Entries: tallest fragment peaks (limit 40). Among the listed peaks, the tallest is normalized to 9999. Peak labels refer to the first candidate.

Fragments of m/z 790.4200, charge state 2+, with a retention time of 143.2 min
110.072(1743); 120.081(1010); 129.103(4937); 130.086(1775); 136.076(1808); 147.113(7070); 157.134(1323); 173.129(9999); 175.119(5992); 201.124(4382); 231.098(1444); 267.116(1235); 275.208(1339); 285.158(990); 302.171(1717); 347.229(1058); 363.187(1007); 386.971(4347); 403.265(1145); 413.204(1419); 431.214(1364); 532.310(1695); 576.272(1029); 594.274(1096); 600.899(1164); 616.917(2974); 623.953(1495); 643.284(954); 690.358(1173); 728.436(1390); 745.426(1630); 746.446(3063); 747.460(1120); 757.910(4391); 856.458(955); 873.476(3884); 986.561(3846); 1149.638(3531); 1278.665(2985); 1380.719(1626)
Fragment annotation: 173.13 is a2, 147.11 is y1, 129.10 is y1-H2O, 201.12 is b2, 873.48 is y7, 986.56 is y8, 1149.64 is y9, 1278.67 is y10, 136.08 is imm Y, 130.09 is y1-NH3, 302.17 is b3, 532.31 is y4, 745.43 is y6, 231.10 is internal-TE, 413.20 is b4-H2O, 431.21 is b4, 275.21 is y2, 690.36 is y11++, 403.27 is y3, 594.27 is b5, 576.27 is b5-H2O, 856.46 is y7-NH3
Leading candidate: SLTEYLQNVEQKK
Estimated probability: 0.99
Could also be: nothing close
Modifications: none
Elemental formula: C69H114N18O24
Theoretical neutral mass: 1578.8253 Da
Mass error: +0.1 ppm
Explained intensity: 62%
Cleavages seen: 10 of 12
Protein: Kinesin-1 heavy chain (KIF5B, P33176)
Position in protein: 645-657
Organism: Homo sapiens
Neutral mass: 1578.825 Da

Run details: Source species: Homo sapiens. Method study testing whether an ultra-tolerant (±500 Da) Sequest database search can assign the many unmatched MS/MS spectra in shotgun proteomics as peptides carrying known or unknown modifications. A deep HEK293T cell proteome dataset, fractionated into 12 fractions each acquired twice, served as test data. Recorded for this sample: strain: HEK293T; material: cells; method: Q Exactive, data-dependent MS/MS. Digestion protease: trypsin. The fragmentation method was HCD.